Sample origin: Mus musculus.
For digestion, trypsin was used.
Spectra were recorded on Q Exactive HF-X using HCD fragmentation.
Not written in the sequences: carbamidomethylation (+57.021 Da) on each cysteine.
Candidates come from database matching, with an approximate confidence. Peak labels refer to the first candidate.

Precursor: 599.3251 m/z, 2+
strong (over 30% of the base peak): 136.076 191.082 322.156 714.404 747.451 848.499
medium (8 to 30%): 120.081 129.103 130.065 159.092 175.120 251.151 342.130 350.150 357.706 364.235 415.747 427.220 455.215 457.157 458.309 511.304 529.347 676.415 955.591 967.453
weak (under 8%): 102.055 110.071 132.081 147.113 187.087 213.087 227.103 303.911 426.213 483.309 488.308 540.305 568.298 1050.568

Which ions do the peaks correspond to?
  120.081 F immonium
  136.076 Y immonium
  159.092 W immonium
  175.120 y1
  322.156 a2
  350.150 b2
  415.747 y8-H2O²⁺
  458.309 y4
  529.347 y5
  676.415 y6
  747.451 y7
  848.499 y8

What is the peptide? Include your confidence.
1) YWTAFAGILR | 99%
Looks chimeric with: LHLFPDEDIPEDILK (3+), giving y1 147.113, b2 251.151, b3 364.235, y4 488.308, b4 511.304, y6 714.404, b8 967.453